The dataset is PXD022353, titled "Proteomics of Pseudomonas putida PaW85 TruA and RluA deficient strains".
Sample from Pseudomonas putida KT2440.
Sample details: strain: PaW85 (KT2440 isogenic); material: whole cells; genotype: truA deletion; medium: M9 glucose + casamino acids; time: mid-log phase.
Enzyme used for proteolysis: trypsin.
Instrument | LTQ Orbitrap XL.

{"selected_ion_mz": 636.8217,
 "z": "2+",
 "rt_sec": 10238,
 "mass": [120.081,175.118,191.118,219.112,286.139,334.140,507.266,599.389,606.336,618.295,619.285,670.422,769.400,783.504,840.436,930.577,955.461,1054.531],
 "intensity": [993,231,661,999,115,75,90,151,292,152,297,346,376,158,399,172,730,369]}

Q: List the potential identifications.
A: FAVDAYVNFAR
Conf.: 99%

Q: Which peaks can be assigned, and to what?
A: 120.08 imm(F), 175.12 y1+, 191.12 a2+, 219.11 b2+, 286.14 internal AVD, 507.27 y4+, 606.34 y5+, 769.40 y6+, 840.44 y7+, 955.46 y8+, 1054.53 y9+

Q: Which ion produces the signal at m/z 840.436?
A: It is y7+ at m/z 840.436: the last 7 residues (AYVNFAR), charge 1+.

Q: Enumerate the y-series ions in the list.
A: y1, y4, y5, y6, y7, y8 and y9.

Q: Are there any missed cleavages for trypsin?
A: None were missed.

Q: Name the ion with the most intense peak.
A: m/z 219.112 = b2+; the first 2 residues (FA), charge 1+.